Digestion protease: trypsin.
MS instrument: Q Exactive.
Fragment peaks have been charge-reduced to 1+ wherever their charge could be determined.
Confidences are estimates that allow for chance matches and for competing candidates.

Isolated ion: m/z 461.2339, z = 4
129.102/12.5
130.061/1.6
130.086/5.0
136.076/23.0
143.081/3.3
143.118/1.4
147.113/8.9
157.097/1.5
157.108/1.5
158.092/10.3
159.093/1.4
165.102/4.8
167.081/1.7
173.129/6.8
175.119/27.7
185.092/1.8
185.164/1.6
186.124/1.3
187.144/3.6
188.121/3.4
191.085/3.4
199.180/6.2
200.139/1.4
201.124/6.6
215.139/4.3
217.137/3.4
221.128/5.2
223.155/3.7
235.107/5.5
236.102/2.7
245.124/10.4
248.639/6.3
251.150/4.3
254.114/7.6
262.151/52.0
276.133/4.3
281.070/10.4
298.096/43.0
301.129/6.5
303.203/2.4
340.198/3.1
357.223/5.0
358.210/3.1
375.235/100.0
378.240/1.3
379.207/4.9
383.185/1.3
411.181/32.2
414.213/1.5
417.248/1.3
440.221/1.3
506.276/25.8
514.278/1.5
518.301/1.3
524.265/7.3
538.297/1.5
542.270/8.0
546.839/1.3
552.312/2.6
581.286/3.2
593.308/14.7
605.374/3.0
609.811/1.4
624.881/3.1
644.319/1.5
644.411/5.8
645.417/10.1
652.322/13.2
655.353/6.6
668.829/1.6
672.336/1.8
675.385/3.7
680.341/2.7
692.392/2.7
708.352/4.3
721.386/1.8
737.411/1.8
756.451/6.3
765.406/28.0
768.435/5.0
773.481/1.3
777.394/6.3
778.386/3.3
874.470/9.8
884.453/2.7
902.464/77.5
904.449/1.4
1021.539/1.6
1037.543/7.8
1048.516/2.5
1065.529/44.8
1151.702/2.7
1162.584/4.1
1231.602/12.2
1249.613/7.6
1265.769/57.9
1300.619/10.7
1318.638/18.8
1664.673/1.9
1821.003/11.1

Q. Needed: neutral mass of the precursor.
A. By the relation M = (m/z − 1.00728) × 4, M is 1840.906 Da.

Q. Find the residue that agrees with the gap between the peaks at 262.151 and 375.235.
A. Gap: 113.084 | Match: leucine or isoleucine (L/I) | Residue mass: 113.084

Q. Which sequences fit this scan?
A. C[+57.0215]HIIGALHYPSSMLSR 0.99

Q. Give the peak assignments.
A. 136.076: imm(Y), 157.097: PS-CO internal, 157.108: y1-H2O, 158.092: y1-NH3, 167.081: PS-H2O internal, 173.129: LS-CO internal, 175.119: y1, 185.092: PS internal, 188.121: y3^2, 201.124: LS internal, 223.155: HI-CO internal, 245.124: y2-NH3, 251.150: HI internal, 262.151: y2, 298.096: b2, 301.129: HY internal, 357.223: y3-H2O, 358.210: y3-NH3, 375.235: y3, 379.207: GALH internal, 383.185: a3, 411.181: b3, 414.213: LHY internal, 440.221: y12^3, 506.276: y4, 524.265: b4, 581.286: b5, 593.308: y5, 652.322: b6, 668.829: b12^2, 680.341: y6, 737.411: a7, 765.406: b7, 777.394: y7, 874.470: a8, 884.453: b8-H2O, 902.464: b8, 1065.529: b9, 1162.584: b10, 1231.602: b11-H2O, 1249.613: b11

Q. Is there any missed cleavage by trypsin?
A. Zero missed sites.

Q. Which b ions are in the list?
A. b2, b3, b4, b5, b6, b7, b8, b9, b10, b11 and b12.